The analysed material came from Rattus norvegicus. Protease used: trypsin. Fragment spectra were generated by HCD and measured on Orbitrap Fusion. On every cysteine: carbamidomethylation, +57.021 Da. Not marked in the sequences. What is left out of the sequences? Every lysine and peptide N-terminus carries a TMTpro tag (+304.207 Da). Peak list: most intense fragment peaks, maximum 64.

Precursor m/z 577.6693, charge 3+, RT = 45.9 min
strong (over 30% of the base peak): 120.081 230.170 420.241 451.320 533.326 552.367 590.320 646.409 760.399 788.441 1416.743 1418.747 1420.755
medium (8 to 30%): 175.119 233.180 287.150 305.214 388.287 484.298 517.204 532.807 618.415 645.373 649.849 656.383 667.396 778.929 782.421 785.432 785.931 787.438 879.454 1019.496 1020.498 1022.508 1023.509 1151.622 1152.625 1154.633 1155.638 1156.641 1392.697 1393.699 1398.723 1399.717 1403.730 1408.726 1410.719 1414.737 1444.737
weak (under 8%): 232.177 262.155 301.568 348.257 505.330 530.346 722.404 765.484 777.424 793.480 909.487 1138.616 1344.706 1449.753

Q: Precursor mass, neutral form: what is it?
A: Mass (neutral) 1729.986 Da, computed as (m/z − 1.00728) × 3.

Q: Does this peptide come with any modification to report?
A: No.

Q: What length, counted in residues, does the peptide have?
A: Peptide length = 9 residues.

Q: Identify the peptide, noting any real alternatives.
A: {"DLLFRDDTK": "99%"}

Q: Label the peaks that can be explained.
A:
m/z 420.241: b1
m/z 533.326: b2
m/z 646.409: b3
m/z 552.367: y2
m/z 120.081: F immonium
m/z 451.320: y1
m/z 590.320: b7²⁺
m/z 305.214: tag ion
m/z 656.383: y8²⁺
m/z 782.421: y4
m/z 667.396: y3
m/z 532.807: b6²⁺
m/z 618.415: a3
m/z 765.484: a4
m/z 505.330: a2
m/z 793.480: b4
m/z 530.346: int. LLFR

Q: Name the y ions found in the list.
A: y1, y2, y3, y4 and y8.

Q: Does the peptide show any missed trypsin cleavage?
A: 1 in total, after R5.